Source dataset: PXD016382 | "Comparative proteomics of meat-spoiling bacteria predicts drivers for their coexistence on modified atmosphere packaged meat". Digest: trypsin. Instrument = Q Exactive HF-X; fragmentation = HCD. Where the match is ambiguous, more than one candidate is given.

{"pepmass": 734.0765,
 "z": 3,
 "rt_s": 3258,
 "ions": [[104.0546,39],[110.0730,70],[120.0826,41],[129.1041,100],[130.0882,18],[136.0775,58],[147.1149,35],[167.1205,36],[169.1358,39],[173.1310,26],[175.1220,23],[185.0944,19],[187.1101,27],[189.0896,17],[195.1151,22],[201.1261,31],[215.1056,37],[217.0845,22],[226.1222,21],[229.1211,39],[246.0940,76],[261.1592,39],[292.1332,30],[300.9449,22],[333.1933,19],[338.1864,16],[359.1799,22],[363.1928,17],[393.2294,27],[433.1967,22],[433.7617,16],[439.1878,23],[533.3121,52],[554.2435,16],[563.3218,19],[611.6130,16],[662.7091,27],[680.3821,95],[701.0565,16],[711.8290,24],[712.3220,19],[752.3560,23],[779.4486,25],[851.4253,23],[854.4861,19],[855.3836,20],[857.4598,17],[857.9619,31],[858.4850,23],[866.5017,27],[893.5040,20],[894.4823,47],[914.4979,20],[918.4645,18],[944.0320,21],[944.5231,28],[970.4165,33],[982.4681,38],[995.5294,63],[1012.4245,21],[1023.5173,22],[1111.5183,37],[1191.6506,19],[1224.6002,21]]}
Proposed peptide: VDVTATKFEELTHLEIINK
Confidence: 90%
Modified residues: none | Formula: C99H162N24O32 | Theoretical neutral mass: 2199.1787 Da | Mass error: +13.2 ppm | Bonds covered: 8 of 18 | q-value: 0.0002 | Measured neutral mass: 2199.208 Da | Residues whose order the peaks leave open: A5-T12, H13-E15
Peak labels: [(110.0730, "immonium H"), (120.0826, "immonium F"), (129.1041, "y1-H2O"), (130.0882, "y1-NH3"), (147.1149, "y1"), (187.1101, "a2"), (215.1056, "b2"), (261.1592, "y2"), (433.7617, "y7 2+"), (662.7091, "y17 3+"), (701.0565, "y18 3+"), (857.4598, "b15 2+"), (857.9619, "b15 2+ isotope"), (893.5040, "y15 2+"), (944.0320, "y16 2+")]